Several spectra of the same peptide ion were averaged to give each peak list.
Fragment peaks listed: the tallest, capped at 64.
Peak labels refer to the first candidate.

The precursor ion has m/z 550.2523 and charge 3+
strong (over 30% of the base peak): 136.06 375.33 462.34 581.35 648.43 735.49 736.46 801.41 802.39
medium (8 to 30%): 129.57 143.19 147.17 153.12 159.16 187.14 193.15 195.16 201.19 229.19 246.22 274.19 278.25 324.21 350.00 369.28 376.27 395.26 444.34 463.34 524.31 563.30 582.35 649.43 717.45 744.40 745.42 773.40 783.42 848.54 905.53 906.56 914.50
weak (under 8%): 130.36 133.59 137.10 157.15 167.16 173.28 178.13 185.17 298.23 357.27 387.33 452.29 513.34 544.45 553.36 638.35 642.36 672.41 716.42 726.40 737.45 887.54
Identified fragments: y1 147.17, y2 278.25, y3 375.33, y4 462.34, y5 648.43, y6 735.49, y7 848.54, y8 905.53, b2 195.16, b3 324.21, b4 395.26, b5 524.31, b6 581.35, b7 744.40, b8 801.41, b9 914.50, y3-H2O 357.27, y6-H2O 717.45, y8-H2O 887.54, b7-H2O 726.40, b8-H2O 783.42, a2 167.16, a6 553.36, y4-H2O or y8-H2O²⁺ 444.34, b6-H2O or y10²⁺ 563.30, prec-H2O³⁺ 544.45, imm(Y) 136.06, imm(W) 159.16, y3 isotope 376.27, y4 isotope 463.34, b6 isotope 582.35, y5 isotope 649.43, y6 isotope 736.46, b7 isotope 745.42, b8 isotope 802.39, y8 isotope 906.56
Top candidate: GHEAEGYGLSWSPMK
Confidence in the match: 99%
Modifications: none; Molecular formula: C73H105N19O23S

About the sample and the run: The sample is from Zea mays. These are HCD spectra. Fragment masses are of low resolution, good to about 0.5 m/z.